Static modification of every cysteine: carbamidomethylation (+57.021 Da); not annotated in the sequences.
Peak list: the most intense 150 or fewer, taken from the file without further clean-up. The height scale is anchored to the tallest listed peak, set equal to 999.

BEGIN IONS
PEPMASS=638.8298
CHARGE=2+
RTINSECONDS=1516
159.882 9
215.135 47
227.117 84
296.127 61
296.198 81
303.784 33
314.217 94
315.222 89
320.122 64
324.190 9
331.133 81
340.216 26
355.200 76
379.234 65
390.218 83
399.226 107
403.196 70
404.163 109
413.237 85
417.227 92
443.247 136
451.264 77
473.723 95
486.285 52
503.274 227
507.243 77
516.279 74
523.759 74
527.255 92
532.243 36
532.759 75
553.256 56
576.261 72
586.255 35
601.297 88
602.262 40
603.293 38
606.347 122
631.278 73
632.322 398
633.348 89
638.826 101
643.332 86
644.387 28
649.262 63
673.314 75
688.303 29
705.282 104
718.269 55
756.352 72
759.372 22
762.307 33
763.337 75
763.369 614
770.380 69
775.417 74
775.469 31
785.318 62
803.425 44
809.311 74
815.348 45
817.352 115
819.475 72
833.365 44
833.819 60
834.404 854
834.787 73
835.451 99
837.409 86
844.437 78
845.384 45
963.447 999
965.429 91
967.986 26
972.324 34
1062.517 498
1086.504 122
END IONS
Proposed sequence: TLVEAMEAADVK
Chance of being right: 0.99
Lower-ranked matches: none in contention
PTMs: none
Elemental formula: C54H93N13O20S
Monoisotopic mass: 1275.6381 Da
Share of listed intensity explained: 49%
Bonds covered: 6 of 11
Annotated peaks: b2 at 215.14, b3-H2O at 296.20, internal-LVEA at 413.24, b4 at 443.25, y5 at 503.27, y6 at 632.32, p²⁺ at 638.83, b7-H2O at 756.35, y7 at 763.37, y8 at 834.40, y9 at 963.45, y10 at 1062.52

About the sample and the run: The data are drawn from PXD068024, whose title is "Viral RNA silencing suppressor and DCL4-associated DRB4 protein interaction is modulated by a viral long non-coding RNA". The biological material was derived from Nicotiana benthamiana. Sample conditions: material: leaf; treatment: TurboID-EYFP-p14 (bait); extract: streptavidin enrichment of biotinylated proteins; dose: 200 µM biotin; time: 40 h post-infiltration plus 6 h biotin; method: timsTOF Pro 2, DDA. Peptides were produced with trypsin as the protease.